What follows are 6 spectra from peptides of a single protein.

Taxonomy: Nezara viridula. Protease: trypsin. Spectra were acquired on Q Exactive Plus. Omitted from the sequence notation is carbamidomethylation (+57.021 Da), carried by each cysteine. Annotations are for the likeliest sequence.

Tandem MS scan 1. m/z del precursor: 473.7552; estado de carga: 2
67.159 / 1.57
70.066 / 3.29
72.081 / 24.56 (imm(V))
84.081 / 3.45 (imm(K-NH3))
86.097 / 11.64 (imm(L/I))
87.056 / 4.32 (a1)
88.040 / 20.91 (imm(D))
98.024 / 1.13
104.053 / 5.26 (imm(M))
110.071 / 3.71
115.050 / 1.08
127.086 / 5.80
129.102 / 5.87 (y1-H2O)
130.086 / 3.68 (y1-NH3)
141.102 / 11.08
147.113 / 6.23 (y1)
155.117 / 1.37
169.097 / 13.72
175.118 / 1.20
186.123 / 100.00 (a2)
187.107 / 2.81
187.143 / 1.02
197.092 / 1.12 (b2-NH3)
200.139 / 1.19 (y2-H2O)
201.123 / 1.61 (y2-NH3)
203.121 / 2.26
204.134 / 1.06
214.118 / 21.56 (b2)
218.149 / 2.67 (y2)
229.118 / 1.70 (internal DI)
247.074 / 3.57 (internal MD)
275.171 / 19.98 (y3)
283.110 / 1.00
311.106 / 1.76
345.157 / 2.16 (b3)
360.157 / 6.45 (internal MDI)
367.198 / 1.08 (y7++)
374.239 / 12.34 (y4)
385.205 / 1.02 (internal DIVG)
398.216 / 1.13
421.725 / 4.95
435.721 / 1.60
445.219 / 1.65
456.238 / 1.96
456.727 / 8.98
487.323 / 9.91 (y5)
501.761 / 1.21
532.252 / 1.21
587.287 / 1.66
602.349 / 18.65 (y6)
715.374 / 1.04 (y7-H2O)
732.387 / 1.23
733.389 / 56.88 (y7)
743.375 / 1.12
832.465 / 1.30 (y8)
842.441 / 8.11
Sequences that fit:
#1 NVMDIVGAK: 0.99

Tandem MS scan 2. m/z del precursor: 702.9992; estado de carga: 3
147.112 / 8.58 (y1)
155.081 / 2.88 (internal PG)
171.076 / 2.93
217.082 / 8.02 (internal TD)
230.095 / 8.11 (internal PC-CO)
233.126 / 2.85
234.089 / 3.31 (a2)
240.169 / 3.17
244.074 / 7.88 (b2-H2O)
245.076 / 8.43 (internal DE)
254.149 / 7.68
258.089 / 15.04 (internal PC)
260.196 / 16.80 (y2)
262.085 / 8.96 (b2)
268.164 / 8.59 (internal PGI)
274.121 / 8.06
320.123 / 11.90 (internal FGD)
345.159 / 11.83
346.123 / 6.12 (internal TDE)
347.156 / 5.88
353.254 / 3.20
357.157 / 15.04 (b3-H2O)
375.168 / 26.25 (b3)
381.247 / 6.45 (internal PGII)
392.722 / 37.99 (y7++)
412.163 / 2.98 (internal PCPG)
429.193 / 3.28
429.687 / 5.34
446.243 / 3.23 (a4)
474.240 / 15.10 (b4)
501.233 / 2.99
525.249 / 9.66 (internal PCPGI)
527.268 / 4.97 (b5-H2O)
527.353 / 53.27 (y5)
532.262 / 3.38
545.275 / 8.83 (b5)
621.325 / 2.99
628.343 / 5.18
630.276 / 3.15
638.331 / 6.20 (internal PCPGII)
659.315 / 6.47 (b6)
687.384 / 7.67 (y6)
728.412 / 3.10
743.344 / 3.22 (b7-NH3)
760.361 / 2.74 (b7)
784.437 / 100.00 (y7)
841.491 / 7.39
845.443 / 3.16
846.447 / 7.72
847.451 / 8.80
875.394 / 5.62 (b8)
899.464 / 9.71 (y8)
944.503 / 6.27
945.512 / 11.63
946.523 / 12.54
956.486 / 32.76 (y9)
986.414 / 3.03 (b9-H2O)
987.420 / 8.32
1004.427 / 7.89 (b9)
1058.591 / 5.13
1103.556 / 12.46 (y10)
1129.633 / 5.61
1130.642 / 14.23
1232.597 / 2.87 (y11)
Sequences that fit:
#1 CTIVANTDEFGDPCPGIIK: 0.99

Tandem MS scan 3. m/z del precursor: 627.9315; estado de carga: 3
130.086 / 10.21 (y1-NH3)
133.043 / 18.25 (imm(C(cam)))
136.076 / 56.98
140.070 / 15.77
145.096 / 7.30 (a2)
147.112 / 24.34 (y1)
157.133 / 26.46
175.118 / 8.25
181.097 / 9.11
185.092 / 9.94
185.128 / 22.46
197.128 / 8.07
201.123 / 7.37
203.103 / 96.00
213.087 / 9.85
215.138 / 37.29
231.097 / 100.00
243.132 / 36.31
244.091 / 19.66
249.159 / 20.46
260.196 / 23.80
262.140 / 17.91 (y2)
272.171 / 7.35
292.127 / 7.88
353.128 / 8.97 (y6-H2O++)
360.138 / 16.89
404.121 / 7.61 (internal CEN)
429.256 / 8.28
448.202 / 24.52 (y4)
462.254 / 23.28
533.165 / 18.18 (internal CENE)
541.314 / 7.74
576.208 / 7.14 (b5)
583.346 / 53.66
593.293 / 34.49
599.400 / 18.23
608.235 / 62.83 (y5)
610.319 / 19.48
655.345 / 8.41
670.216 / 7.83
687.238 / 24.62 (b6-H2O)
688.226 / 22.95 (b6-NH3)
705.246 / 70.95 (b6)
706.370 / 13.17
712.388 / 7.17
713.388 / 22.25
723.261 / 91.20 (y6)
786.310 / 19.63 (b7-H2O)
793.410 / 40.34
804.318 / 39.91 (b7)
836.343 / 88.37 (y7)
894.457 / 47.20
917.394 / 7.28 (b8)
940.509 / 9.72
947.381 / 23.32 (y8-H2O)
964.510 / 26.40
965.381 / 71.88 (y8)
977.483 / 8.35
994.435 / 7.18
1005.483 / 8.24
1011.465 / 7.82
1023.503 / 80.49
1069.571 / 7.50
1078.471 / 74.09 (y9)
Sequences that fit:
#1 TACENEVLELDCGEDK: 0.99

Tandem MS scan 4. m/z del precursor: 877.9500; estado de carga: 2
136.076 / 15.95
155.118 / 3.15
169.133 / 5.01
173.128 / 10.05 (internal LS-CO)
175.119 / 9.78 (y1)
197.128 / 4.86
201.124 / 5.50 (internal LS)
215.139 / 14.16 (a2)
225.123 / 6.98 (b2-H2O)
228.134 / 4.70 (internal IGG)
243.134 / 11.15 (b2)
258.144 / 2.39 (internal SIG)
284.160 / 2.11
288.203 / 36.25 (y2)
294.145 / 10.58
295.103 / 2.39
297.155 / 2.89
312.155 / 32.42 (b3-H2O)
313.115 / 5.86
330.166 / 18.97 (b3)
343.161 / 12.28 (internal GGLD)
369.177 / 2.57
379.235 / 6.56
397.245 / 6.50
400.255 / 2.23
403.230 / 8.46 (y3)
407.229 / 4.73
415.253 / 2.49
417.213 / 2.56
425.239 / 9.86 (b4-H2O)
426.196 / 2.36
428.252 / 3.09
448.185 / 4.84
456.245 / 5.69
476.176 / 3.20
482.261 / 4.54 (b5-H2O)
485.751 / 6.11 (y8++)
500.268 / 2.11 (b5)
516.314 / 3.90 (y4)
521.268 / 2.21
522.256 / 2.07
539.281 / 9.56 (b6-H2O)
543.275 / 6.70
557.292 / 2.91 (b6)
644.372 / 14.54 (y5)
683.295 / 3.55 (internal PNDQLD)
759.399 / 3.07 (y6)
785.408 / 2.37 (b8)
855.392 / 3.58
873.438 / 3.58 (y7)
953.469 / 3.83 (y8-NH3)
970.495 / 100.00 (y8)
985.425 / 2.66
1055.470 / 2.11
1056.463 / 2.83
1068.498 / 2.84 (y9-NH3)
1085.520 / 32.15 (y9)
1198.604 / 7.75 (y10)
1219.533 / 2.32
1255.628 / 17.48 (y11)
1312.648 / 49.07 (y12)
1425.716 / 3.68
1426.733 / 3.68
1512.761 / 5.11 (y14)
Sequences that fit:
#1 ELSIGGLDPNDQLDIR: 0.99

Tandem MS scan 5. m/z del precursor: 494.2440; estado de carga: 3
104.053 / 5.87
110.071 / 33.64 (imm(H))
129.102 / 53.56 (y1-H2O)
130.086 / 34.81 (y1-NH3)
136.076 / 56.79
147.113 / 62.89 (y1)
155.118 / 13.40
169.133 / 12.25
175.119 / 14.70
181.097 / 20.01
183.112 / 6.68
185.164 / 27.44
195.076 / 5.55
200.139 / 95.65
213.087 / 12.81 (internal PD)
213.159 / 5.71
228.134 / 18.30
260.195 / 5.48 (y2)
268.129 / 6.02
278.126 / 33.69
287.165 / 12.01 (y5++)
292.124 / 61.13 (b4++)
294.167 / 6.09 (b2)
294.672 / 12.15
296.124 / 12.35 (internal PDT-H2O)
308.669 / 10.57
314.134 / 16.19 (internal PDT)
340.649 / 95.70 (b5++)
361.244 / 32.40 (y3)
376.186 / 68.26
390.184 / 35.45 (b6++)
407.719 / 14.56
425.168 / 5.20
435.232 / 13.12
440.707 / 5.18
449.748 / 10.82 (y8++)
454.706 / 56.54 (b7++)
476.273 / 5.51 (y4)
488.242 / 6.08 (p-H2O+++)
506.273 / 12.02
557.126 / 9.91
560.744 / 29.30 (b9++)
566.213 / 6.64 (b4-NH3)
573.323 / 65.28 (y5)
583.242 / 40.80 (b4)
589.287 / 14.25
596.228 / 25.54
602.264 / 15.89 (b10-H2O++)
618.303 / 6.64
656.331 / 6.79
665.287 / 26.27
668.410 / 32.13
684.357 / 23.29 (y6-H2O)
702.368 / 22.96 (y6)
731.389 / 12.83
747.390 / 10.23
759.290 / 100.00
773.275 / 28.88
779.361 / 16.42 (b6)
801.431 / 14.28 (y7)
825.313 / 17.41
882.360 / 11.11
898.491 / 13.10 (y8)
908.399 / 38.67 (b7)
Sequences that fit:
#1 HRCEPVEPDTLK: 0.99

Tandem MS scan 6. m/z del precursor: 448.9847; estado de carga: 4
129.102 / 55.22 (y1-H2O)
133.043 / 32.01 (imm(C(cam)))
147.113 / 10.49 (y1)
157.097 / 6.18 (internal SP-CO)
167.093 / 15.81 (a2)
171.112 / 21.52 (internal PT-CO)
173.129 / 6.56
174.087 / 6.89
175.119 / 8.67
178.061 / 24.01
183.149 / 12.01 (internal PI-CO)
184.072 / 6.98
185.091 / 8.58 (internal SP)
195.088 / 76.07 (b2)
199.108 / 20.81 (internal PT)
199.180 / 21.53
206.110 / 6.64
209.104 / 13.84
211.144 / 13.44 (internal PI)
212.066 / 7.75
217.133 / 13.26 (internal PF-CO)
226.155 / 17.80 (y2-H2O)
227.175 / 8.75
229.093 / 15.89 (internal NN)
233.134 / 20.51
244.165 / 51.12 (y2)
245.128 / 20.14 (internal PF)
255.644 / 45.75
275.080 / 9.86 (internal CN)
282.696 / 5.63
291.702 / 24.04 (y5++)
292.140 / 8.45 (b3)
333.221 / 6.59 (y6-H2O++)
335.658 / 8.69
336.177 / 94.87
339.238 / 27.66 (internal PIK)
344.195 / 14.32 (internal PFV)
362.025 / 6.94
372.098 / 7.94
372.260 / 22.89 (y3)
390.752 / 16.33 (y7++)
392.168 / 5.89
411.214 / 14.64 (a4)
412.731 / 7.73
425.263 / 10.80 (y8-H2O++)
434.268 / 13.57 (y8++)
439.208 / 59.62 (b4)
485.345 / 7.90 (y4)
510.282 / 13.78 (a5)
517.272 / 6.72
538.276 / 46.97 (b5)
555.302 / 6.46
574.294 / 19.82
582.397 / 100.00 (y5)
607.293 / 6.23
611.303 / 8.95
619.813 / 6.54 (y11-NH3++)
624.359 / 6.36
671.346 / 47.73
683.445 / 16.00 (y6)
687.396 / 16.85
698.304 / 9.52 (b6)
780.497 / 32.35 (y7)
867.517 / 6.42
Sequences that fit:
#1 GHPFVCNNSPTPIKPK: 0.99

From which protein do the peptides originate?
SUEL-type lectin domain-containing protein (NEZAVI_LOCUS10543, A0A9P0HGU7).

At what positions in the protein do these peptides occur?
TACENEVLELDCGEDK (67-82), CTIVANTDEFGDPCPGIIK (128-146), HRCEPVEPDTLK (152-163), NVMDIVGAK (212-220), GHPFVCNNSPTPIKPK (289-304), ELSIGGLDPNDQLDIR (415-430).

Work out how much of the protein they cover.
The protein has 451 residues and they cover 88 of them (20%).